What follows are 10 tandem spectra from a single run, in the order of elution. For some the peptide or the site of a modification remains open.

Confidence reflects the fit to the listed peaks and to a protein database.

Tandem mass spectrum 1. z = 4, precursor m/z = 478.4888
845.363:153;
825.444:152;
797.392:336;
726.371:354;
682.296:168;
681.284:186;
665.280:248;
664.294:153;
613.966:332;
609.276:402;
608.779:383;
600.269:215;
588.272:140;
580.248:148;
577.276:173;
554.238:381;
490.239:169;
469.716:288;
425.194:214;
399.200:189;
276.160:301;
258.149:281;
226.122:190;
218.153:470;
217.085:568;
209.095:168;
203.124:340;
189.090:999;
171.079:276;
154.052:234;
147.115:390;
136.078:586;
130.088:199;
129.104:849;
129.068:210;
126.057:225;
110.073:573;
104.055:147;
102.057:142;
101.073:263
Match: AGPDHIEGTVHPTHEDAK - 0.90
Cleavages seen: 6 of 17; Organism: Carnobacterium maltaromaticum; Measured neutral mass: 1909.926 Da
Fragment annotation:
845.363:153 unknown;
825.444:152 unknown;
797.392:336 y7;
726.371:354 unknown;
682.296:168 unknown;
681.284:186 unknown;
665.280:248 unknown;
664.294:153 unknown;
613.966:332 y17^3+;
609.276:402 unknown;
608.779:383 unknown;
600.269:215 unknown;
588.272:140 unknown;
580.248:148 int. PTHED;
577.276:173 unknown;
554.238:381 unknown;
490.239:169 unknown;
469.716:288 unknown;
425.194:214 unknown;
399.200:189 y7^2+;
276.160:301 unknown;
258.149:281 int. GTV;
226.122:190 b3;
218.153:470 y2;
217.085:568 unknown;
209.095:168 unknown;
203.124:340 unknown;
189.090:999 unknown;
171.079:276 unknown;
154.052:234 unknown;
147.115:390 y1;
136.078:586 unknown;
130.088:199 y1-17;
129.104:849 y1-18;
129.068:210 b2;
126.057:225 unknown;
110.073:573 Imm-H;
104.055:147 unknown;
102.057:142 Imm-E;
101.073:263 a2

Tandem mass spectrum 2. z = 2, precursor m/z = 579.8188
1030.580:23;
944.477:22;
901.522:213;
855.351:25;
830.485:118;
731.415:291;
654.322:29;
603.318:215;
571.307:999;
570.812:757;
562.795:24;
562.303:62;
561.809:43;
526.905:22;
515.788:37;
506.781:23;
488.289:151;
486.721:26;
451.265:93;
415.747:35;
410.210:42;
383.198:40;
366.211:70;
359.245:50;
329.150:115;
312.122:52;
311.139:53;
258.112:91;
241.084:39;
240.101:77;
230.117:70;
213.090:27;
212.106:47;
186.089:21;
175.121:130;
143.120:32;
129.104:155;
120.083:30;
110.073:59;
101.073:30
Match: QEAVKDEAIR - 0.99
Cleavages seen: 8 of 9; Measured neutral mass: 1157.623 Da
Fragment annotation:
1030.580:23 unknown;
944.477:22 unknown;
901.522:213 y8;
855.351:25 unknown;
830.485:118 y7;
731.415:291 y6;
654.322:29 b6-17;
603.318:215 y5;
571.307:999 precursor-17^2+;
570.812:757 precursor-18^2+;
562.795:24 unknown;
562.303:62 unknown;
561.809:43 unknown;
526.905:22 unknown;
515.788:37 y9^2+;
506.781:23 y9-18^2+;
488.289:151 y4;
486.721:26 unknown;
451.265:93 y8^2+;
415.747:35 y7^2+;
410.210:42 b4-18;
383.198:40 unknown;
366.211:70 y6^2+;
359.245:50 y3;
329.150:115 b3;
312.122:52 b3-17;
311.139:53 b3-18;
258.112:91 b2;
241.084:39 b2-17;
240.101:77 b2-18;
230.117:70 a2;
213.090:27 unknown;
212.106:47 unknown;
186.089:21 unknown;
175.121:130 y1;
143.120:32 unknown;
129.104:155 unknown;
120.083:30 unknown;
110.073:59 unknown;
101.073:30 a1

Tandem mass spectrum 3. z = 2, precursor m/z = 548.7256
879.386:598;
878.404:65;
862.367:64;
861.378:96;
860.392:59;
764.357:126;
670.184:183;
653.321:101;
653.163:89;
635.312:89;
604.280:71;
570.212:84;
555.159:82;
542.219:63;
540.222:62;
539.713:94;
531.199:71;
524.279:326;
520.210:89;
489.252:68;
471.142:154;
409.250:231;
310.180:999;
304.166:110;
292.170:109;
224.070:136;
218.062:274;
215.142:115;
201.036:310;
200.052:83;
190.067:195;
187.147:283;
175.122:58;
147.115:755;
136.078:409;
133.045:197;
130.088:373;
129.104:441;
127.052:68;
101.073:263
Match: GC(cam)N(-nh3)EEDVYK - 0.75
Measured neutral mass: 1095.437 Da
Fragment annotation:
879.386:598 y7;
878.404:65 unknown;
862.367:64 unknown;
861.378:96 y7-18;
860.392:59 unknown;
764.357:126 y6-18;
670.184:183 b6-18;
653.321:101 y5;
653.163:89 unknown;
635.312:89 y5-18;
604.280:71 unknown;
570.212:84 unknown;
555.159:82 b5-18;
542.219:63 unknown;
540.222:62 unknown;
539.713:94 precursor-18^2+;
531.199:71 unknown;
524.279:326 y4;
520.210:89 y8^2+;
489.252:68 unknown;
471.142:154 int. N(-nh3)EED;
409.250:231 y3;
310.180:999 y2;
304.166:110 unknown;
292.170:109 y2-18;
224.070:136 unknown;
218.062:274 b2;
215.142:115 unknown;
201.036:310 unknown;
200.052:83 b2-18;
190.067:195 a2;
187.147:283 unknown;
175.122:58 unknown;
147.115:755 y1;
136.078:409 Imm-Y;
133.045:197 Imm-C(cam);
130.088:373 y1-17;
129.104:441 y1-18;
127.052:68 unknown;
101.073:263 unknown

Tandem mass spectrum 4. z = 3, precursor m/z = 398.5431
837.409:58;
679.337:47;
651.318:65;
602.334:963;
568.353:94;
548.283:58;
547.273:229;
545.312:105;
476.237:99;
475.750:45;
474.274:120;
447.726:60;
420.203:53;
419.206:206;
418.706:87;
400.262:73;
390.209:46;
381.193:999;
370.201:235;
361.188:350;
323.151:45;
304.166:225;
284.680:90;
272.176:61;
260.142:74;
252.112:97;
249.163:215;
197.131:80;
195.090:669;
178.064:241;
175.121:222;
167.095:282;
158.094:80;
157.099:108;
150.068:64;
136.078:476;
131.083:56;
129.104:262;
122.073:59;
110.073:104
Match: NAIDKSEYPR selected as M+1 - 0.85
Cleavages seen: 5 of 9; Measured neutral mass: 1192.607 Da (M+1 peak)
Fragment annotation:
837.409:58 unknown;
679.337:47 unknown;
651.318:65 y5;
602.334:963 unknown;
568.353:94 unknown;
548.283:58 unknown;
547.273:229 unknown;
545.312:105 unknown;
476.237:99 unknown;
475.750:45 unknown;
474.274:120 unknown;
447.726:60 y7^2+;
420.203:53 unknown;
419.206:206 unknown;
418.706:87 unknown;
400.262:73 unknown;
390.209:46 y6^2+;
381.193:999 unknown;
370.201:235 unknown;
361.188:350 unknown;
323.151:45 unknown;
304.166:225 unknown;
284.680:90 unknown;
272.176:61 y2;
260.142:74 unknown;
252.112:97 unknown;
249.163:215 unknown;
197.131:80 unknown;
195.090:669 unknown;
178.064:241 unknown;
175.121:222 y1;
167.095:282 unknown;
158.094:80 a2;
157.099:108 unknown;
150.068:64 unknown;
136.078:476 Imm-Y;
131.083:56 unknown;
129.104:262 unknown;
122.073:59 unknown;
110.073:104 unknown

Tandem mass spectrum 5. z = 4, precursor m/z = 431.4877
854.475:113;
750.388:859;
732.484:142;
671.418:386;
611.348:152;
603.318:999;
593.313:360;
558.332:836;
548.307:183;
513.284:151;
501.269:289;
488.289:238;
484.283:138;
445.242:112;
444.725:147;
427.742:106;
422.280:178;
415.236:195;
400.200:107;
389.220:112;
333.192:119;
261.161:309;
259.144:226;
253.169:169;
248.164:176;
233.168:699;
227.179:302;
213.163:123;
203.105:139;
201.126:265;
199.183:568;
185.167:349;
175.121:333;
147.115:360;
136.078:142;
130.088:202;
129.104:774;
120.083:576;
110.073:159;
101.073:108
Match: IRQDN(deam)GALDKYSITK - 0.95
Cleavages seen: 6 of 14; Organism: Carnobacterium maltaromaticum; Measured neutral mass: 1721.922 Da
Fragment annotation:
854.475:113 y7;
750.388:859 unknown;
732.484:142 unknown;
671.418:386 unknown;
611.348:152 y5;
603.318:999 unknown;
593.313:360 unknown;
558.332:836 unknown;
548.307:183 unknown;
513.284:151 b4;
501.269:289 unknown;
488.289:238 unknown;
484.283:138 y8^2+;
445.242:112 unknown;
444.725:147 unknown;
427.742:106 y7^2+;
422.280:178 unknown;
415.236:195 unknown;
400.200:107 unknown;
389.220:112 unknown;
333.192:119 unknown;
261.161:309 unknown;
259.144:226 unknown;
253.169:169 b2-17;
248.164:176 y2;
233.168:699 unknown;
227.179:302 unknown;
213.163:123 unknown;
203.105:139 unknown;
201.126:265 unknown;
199.183:568 unknown;
185.167:349 unknown;
175.121:333 unknown;
147.115:360 y1;
136.078:142 Imm-Y;
130.088:202 y1-17;
129.104:774 y1-18;
120.083:576 unknown;
110.073:159 unknown;
101.073:108 Imm-Q

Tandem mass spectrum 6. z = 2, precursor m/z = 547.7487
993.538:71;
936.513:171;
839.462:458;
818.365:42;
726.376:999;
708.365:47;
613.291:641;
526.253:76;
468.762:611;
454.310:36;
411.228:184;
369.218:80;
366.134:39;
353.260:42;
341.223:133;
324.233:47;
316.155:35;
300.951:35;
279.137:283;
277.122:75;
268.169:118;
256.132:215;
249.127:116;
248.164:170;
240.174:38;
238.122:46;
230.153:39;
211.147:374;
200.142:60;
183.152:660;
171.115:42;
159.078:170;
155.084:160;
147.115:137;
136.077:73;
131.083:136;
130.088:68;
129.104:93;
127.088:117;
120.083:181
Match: not identified
Measured neutral mass: 1093.483 Da

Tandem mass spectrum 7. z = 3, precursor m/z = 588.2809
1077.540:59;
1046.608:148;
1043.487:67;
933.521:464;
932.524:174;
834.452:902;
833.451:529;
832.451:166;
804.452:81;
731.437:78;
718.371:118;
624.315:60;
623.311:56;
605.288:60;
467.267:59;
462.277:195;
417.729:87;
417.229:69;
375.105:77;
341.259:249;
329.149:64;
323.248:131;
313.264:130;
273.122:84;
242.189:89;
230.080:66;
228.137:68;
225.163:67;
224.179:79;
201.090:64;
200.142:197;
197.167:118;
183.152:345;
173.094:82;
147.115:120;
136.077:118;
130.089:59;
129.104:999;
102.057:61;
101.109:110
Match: NLNDVYTEMYDEKK selected as M+1 - 0.45
Measured neutral mass: 1761.821 Da (M+1 peak)
Fragment annotation:
1077.540:59 unknown;
1046.608:148 unknown;
1043.487:67 y8;
933.521:464 unknown;
932.524:174 unknown;
834.452:902 unknown;
833.451:529 unknown;
832.451:166 unknown;
804.452:81 unknown;
731.437:78 unknown;
718.371:118 unknown;
624.315:60 unknown;
623.311:56 unknown;
605.288:60 unknown;
467.267:59 unknown;
462.277:195 unknown;
417.729:87 unknown;
417.229:69 unknown;
375.105:77 unknown;
341.259:249 unknown;
329.149:64 unknown;
323.248:131 unknown;
313.264:130 unknown;
273.122:84 unknown;
242.189:89 unknown;
230.080:66 unknown;
228.137:68 b2;
225.163:67 unknown;
224.179:79 unknown;
201.090:64 unknown;
200.142:197 a2;
197.167:118 unknown;
183.152:345 unknown;
173.094:82 unknown;
147.115:120 y1;
136.077:118 Imm-Y;
130.089:59 unknown;
129.104:999 y1-18;
102.057:61 Imm-E;
101.109:110 unknown

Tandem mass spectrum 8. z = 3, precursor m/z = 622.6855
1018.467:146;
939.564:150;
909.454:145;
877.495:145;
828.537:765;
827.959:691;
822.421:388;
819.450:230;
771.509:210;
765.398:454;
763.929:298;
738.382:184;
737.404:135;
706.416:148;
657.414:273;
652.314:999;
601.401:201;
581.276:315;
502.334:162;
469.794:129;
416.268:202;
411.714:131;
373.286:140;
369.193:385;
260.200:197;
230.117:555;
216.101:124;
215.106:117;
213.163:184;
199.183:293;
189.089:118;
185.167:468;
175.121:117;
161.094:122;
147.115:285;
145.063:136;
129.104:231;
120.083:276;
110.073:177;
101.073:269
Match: RPDPDALGSQGGLVEILK selected as M+1 - 0.99
Cleavages seen: 13 of 17; Organism: Carnobacterium maltaromaticum; Measured neutral mass: 1865.035 Da (M+1 peak)
Fragment annotation:
1018.467:146 unknown;
939.564:150 y9-17;
909.454:145 b9;
877.495:145 unknown;
828.537:765 y8;
827.959:691 unknown;
822.421:388 b8;
819.450:230 unknown;
771.509:210 y7;
765.398:454 b7;
763.929:298 unknown;
738.382:184 unknown;
737.404:135 a7;
706.416:148 unknown;
657.414:273 unknown;
652.314:999 b6;
601.401:201 y5;
581.276:315 b5;
502.334:162 y4;
469.794:129 y9-18^2+;
416.268:202 unknown;
411.714:131 b8^2+;
373.286:140 y3;
369.193:385 b3;
260.200:197 y2;
230.117:555 unknown;
216.101:124 unknown;
215.106:117 unknown;
213.163:184 unknown;
199.183:293 unknown;
189.089:118 unknown;
185.167:468 unknown;
175.121:117 unknown;
161.094:122 unknown;
147.115:285 y1;
145.063:136 unknown;
129.104:231 y1-18;
120.083:276 unknown;
110.073:177 unknown;
101.073:269 Imm-Q

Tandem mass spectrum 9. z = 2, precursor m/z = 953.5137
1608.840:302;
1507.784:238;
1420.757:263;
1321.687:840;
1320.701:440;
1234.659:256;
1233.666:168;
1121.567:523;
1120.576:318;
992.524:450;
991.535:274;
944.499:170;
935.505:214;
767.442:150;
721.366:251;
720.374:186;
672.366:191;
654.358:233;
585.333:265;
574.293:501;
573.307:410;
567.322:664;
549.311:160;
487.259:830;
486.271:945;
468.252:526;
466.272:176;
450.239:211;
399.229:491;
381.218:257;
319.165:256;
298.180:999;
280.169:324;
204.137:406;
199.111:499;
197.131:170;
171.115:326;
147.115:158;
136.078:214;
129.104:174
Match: TPVTSVSIEGTLFSPAN(deam)GK - 0.90
Cleavages seen: 15 of 18; Organism: Carnobacterium maltaromaticum; Measured neutral mass: 1905.013 Da
Fragment annotation:
1608.840:302 y16;
1507.784:238 y15;
1420.757:263 y14;
1321.687:840 y13;
1320.701:440 unknown;
1234.659:256 y12;
1233.666:168 unknown;
1121.567:523 y11;
1120.576:318 unknown;
992.524:450 y10;
991.535:274 unknown;
944.499:170 precursor-18^2+;
935.505:214 y9;
767.442:150 b8-18;
721.366:251 y7;
720.374:186 unknown;
672.366:191 b7;
654.358:233 b7-18;
585.333:265 b6;
574.293:501 y6;
573.307:410 unknown;
567.322:664 b6-18;
549.311:160 unknown;
487.259:830 y5;
486.271:945 unknown;
468.252:526 y9^2+;
466.272:176 unknown;
450.239:211 unknown;
399.229:491 b4;
381.218:257 b4-18;
319.165:256 y3;
298.180:999 b3;
280.169:324 b3-18;
204.137:406 y2;
199.111:499 b2;
197.131:170 int. PV;
171.115:326 a2;
147.115:158 y1;
136.078:214 unknown;
129.104:174 y1-18

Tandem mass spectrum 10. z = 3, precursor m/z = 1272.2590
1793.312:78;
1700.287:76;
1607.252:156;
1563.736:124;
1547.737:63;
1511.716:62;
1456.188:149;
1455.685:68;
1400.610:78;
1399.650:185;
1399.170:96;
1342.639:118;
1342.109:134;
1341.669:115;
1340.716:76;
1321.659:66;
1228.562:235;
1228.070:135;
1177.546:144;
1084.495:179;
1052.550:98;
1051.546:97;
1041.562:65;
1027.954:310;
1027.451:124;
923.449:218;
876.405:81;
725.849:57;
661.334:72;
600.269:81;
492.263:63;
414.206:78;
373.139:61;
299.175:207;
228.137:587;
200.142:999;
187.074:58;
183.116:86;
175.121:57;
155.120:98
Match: NIADGESSQLDNLSWLGM(ox)DWDEGPDKPGNYGPYR selected as M+2 - 0.45; or NIADGESSQLDNLSW(ox)LGMDWDEGPDKPGNYGPYR selected as M+2 - 0.40
Organism: Carnobacterium maltaromaticum; Measured neutral mass: 3813.755 Da (M+2 peak)
Fragment annotation (best match):
1793.312:78 y32^2+;
1700.287:76 unknown;
1607.252:156 unknown;
1563.736:124 unknown;
1547.737:63 unknown;
1511.716:62 unknown;
1456.188:149 unknown;
1455.685:68 unknown;
1400.610:78 unknown;
1399.650:185 unknown;
1399.170:96 unknown;
1342.639:118 unknown;
1342.109:134 y23^2+;
1341.669:115 unknown;
1340.716:76 unknown;
1321.659:66 unknown;
1228.562:235 unknown;
1228.070:135 unknown;
1177.546:144 unknown;
1084.495:179 unknown;
1052.550:98 y9 13C;
1051.546:97 y9;
1041.562:65 unknown;
1027.954:310 unknown;
1027.451:124 unknown;
923.449:218 y8;
876.405:81 unknown;
725.849:57 unknown;
661.334:72 unknown;
600.269:81 b6;
492.263:63 y4;
414.206:78 b4;
373.139:61 int. ADGE;
299.175:207 b3;
228.137:587 b2;
200.142:999 a2;
187.074:58 int. AD;
183.116:86 unknown;
175.121:57 y1;
155.120:98 unknown

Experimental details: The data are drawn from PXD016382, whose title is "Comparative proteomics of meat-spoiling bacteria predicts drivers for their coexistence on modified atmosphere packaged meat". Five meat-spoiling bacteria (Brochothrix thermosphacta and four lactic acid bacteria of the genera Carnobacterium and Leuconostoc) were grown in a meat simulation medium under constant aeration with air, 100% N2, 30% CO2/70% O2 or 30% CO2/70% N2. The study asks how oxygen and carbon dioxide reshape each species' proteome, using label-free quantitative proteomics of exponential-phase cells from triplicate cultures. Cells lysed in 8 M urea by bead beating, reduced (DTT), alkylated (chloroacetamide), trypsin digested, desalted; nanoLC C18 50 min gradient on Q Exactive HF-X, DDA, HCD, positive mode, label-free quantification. Sample details: material: bacterial cells; medium: meat simulation medium; time: exponential growth phase. Proteolysis: trypsin. Recorded with HCD fragmentation (instrument: Q Exactive HF-X).